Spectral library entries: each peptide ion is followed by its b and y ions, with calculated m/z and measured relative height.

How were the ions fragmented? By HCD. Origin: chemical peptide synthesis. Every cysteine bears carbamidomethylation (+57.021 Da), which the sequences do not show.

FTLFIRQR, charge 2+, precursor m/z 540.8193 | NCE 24
175.119/100 y1
249.123/74 b2
303.178/35 y2
360.219/10 y5²⁺
362.207/26 b3
416.761/48 y6²⁺
459.279/12 y3
467.285/34 y7²⁺
572.363/15 y4
719.431/24 y5
778.461/26 b6
832.515/16 y6
906.520/56 b7

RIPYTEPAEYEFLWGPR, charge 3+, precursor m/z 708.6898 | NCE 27
175.119/4 y1
270.192/10 b2
272.172/17 y2
314.682/2 y5²⁺
329.193/77 y3
380.703/3 b6²⁺
388.216/2 y6²⁺
429.229/6 b7²⁺
464.748/6 b8²⁺
515.273/73 y4
529.269/19 b9²⁺
530.309/9 b4
534.269/2 y8²⁺
598.790/1 y9²⁺
610.801/13 b10²⁺
628.357/30 y5
631.356/10 b5
675.322/19 b11²⁺
682.835/35 y11²⁺
748.856/13 b12²⁺
760.399/100 b6
775.425/60 y6
805.398/8 b13²⁺
898.438/8 b14²⁺
904.468/37 y7
926.949/4 b15²⁺
927.938/2 y15²⁺
928.489/21 b8
1057.531/51 b9
1067.531/43 y8
1196.573/18 y9
1220.595/8 b10
1267.611/7 y10
1349.637/17 b11
1364.663/10 y11
1496.706/6 b12
1609.790/6 b13

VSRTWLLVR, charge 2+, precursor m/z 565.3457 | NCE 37
175.119/100 y1
187.108/8 b2
274.187/9 y2
315.672/2 b5²⁺
343.209/16 b3
372.214/3 b6²⁺
387.271/14 y3
428.756/1 b7²⁺
444.257/4 b4
472.295/6 y7²⁺
500.355/17 y4
515.811/8 y8²⁺
630.336/13 b5
686.435/29 y5
743.420/47 b6
787.482/49 y6
856.504/55 b7
955.572/19 b8